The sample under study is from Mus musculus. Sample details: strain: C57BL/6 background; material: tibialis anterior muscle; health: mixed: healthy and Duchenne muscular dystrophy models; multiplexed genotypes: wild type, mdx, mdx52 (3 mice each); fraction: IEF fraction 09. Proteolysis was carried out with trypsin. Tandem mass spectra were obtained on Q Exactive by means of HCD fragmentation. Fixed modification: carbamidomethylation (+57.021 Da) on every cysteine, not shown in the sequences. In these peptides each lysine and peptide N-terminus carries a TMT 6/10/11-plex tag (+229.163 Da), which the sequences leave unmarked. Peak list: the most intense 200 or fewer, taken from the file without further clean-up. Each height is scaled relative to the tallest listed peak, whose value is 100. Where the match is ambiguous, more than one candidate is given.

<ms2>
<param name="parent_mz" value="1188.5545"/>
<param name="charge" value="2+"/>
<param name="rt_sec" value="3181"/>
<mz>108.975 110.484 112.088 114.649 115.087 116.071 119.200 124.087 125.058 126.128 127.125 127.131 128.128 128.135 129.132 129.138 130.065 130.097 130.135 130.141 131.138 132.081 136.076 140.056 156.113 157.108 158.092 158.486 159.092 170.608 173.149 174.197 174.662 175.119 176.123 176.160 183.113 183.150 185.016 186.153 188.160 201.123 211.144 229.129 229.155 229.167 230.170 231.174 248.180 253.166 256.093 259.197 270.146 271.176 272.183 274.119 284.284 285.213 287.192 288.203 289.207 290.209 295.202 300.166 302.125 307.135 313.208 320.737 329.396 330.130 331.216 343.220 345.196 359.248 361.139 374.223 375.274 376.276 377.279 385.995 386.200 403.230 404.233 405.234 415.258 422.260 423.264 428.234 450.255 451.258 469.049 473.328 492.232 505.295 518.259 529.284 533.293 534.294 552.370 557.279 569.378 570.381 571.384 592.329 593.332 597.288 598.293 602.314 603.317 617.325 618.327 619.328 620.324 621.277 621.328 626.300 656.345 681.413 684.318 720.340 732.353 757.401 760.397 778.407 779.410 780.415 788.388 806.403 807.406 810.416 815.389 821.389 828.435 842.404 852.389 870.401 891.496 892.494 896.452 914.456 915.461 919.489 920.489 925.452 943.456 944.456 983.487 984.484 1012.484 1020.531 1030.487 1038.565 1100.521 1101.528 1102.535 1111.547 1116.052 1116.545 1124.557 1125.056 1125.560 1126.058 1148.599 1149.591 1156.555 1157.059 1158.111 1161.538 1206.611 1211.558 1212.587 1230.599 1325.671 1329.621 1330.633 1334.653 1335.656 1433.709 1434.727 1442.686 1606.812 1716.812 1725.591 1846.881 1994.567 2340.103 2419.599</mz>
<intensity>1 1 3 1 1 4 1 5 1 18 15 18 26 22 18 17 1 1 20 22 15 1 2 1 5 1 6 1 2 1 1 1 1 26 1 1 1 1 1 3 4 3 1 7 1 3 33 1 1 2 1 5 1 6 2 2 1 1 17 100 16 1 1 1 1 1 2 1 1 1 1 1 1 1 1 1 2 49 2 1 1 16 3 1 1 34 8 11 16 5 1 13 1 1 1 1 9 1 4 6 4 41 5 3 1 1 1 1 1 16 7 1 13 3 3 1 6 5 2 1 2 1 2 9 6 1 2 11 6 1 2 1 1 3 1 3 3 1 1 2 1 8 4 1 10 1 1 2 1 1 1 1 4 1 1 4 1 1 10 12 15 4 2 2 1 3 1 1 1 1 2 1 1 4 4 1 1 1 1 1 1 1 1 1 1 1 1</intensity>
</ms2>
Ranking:
* GYM[+15.9949]SWITQGEVM[+15.9949]DVDDLR - confident, 98%
Elemental formula: C99[13C]4H159N24[15N]O35S2; Theoretical neutral mass: 2375.0976 Da; Error: -1.3 ppm; Matched intensity: 64%; Bonds covered: 13 of 17; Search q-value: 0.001; From protein: Voltage-dependent L-type calcium channel subunit alpha-1S (Cacna1s, Q02789); Residues: 365-382
Identified fragments:
112.088 → imm. R-NH3
126.128 → reporter ion
127.125 → reporter ion
127.131 → reporter ion
128.128 → reporter ion
128.135 → reporter ion
129.132 → reporter ion
129.138 → reporter ion
130.135 → reporter ion
130.141 → reporter ion
131.138 → reporter ion
136.076 → imm. Y
157.108 → y1-H2O
158.092 → y1-NH3
159.092 → imm. W
175.119 → y1
176.123 → y1+i
230.170 → intact tag
231.174 → intact tag+i
259.197 → a1
271.176 → y2-NH3
274.119 → internal-SW
287.192 → b1
288.203 → y2
289.207 → y2+i
290.209 → y2+2i
330.130 → internal-DVD
386.200 → y3-NH3
403.230 → y3
404.233 → y3+i
405.234 → y3+2i
422.260 → a2
423.264 → a2+i
450.255 → b2
451.258 → b2+i
518.259 → y4
533.293 → b3-CH4SO
534.294 → b3-CH4SO+i
597.288 → b3
598.293 → b3+i
617.325 → y5
618.327 → y5+i
619.328 → y5+2i
620.324 → b4-CH4SO
621.328 → b4-CH4SO+i
684.318 → b4
732.353 → y6
806.403 → b5-CH4SO
807.406 → b5-CH4SO+i
815.389 → y7-CH4SO
842.404 → a5
852.389 → b5-H2O
870.401 → b5
914.456 → y8-CH4SO
915.461 → y8-CH4SO+i
919.489 → b6-CH4SO
920.489 → b6-CH4SO+i
983.487 → b6
984.484 → b6+i
1020.531 → b7-CH4SO
1100.521 → y10-CH4SO
1101.528 → y10-CH4SO+i
1102.535 → y10-CH4SO+2i
1148.599 → b8-CH4SO
1156.555 → p-CH4SO^2
1157.059 → p-CH4SO^2+i
1212.587 → b8
1329.621 → y12-CH4SO
1330.633 → y12-CH4SO+i
1334.653 → b10-CH4SO
1335.656 → b10-CH4SO+i